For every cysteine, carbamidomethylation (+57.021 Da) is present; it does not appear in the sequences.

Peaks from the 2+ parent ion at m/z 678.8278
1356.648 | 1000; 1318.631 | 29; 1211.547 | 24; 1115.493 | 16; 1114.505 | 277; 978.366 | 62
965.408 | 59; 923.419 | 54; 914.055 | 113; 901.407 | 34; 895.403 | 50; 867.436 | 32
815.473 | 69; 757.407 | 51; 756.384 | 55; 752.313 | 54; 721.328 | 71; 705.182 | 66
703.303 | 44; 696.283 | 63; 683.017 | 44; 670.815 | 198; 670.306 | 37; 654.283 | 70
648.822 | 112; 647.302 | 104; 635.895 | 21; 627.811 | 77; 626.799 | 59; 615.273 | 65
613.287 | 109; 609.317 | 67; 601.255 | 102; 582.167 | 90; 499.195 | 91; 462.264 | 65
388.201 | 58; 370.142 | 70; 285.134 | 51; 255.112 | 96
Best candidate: NKDDQFFSVEK, probability 0.90
Molecular formula: C60H89N15O21 | Mass error: +3.9 ppm | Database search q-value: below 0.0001 | Source protein: Uncharacterized protein (Fjoh_1785, A5FIZ4) | Position in protein: 61-71 | Species: Flavobacterium johnsoniae
Assignments:
y4	462.264
b5	601.255
y5	609.317
y10-17^2	613.287
precursor-17^2	670.306
y6	756.384
y7-17	867.436
b7	895.403
b8-17	965.408
y9	1114.505
precursor	1356.648

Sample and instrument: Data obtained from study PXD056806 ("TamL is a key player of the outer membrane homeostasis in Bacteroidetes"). The sample was prepared from Flavobacterium johnsoniae. Recorded for this sample: medium: CYE medium. Digest: trypsin. Instrument = timsTOF Pro.